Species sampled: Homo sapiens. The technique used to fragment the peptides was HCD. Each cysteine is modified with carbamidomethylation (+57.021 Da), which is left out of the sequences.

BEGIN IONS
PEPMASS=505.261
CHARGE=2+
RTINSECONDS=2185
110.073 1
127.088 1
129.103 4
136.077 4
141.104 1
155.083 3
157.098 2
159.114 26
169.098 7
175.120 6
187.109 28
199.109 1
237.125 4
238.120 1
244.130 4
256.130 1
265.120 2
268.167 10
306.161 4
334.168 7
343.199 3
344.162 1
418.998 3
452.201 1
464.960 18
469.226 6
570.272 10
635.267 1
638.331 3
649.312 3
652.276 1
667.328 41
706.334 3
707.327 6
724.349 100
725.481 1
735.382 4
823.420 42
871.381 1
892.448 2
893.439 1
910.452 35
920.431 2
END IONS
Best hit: VSVGPTYMR (confident, 99%)
Mods: none; Formula: C44H72N12O13S; Calculated monoisotopic mass: 1008.5063 Da; Matched intensity: 90%; Taxon: Homo sapiens; Neutral mass: 1008.507 Da
Peak annotations:
ion	m/z
y1 +R	175.12
y2 +M	306.16
y3 +Y	469.23
y4 +T	570.27
y5 +P	667.33
y5(2+)	334.17
y6 +G	724.35
y7 +V	823.42
y8 +S	910.45
b2 +VS	187.11
b4 +VG	343.20
y3-17	452.20
y5-18	649.31
y6-18	706.33
y6-17	707.33
y8-18	892.45
b2-18	169.10
b3-18	268.17
a2	159.11
internal GP-28	127.09
internal VG-28	129.10
internal GP	155.08
internal VG	157.10
internal PT	199.11
internal TY-28	237.13
internal GPT-18	238.12
internal SVG	244.13
internal GPT	256.13
internal TY	265.12
Y immonium	136.08